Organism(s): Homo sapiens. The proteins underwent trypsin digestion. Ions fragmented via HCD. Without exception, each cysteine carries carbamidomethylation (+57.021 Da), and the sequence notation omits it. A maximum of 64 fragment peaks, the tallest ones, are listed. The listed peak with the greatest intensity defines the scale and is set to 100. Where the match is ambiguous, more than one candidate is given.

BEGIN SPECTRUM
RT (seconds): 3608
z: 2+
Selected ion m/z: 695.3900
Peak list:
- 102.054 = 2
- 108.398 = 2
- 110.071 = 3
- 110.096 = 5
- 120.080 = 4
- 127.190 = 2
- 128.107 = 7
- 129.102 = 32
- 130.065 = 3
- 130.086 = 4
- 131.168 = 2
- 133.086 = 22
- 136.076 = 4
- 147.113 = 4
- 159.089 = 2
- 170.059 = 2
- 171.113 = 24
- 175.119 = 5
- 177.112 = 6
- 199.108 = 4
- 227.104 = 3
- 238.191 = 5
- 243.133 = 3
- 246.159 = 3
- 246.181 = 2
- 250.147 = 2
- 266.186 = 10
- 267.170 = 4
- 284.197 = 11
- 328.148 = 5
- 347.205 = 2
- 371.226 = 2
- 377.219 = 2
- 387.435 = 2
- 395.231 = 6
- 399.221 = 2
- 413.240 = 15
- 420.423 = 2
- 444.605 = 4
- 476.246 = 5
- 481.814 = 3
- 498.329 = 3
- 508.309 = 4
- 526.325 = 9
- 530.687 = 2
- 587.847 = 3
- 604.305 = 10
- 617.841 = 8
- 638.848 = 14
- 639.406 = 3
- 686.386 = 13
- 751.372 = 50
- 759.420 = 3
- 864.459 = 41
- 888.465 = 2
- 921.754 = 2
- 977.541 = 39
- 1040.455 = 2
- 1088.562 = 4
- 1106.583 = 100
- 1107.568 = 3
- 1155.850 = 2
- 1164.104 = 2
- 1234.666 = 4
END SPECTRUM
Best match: (+42.01)-LKELIFQETAR (0.99)
Explained intensity: 66%
Backbone bonds with an ion: 10 of 10
Organism: Homo sapiens
Neutral mass: 1388.765 Da
Ions assigned: y9 (1106.583) | y6 (751.372) | y7 (864.459) | y8 (977.541) | b3 (413.240) | precursor-H2O²⁺ (686.386) | b2 (284.197) | b2-H2O (266.186) | y5 (604.305) | b4 (526.325) | y10²⁺ (617.841) | a1 (128.107) | b3-H2O (395.231) | y4 (476.246) | y1 (175.119) | y10 (1234.666) | y9-H2O (1088.562) | b2-NH3 (267.170) | immonium F (120.080) | b4-H2O (508.309) | b5 (639.406) | y2 (246.159) | int(EL) (243.133) | a4 (498.329) | y3 (347.205) | immonium E (102.054) | int(KEL) (371.226)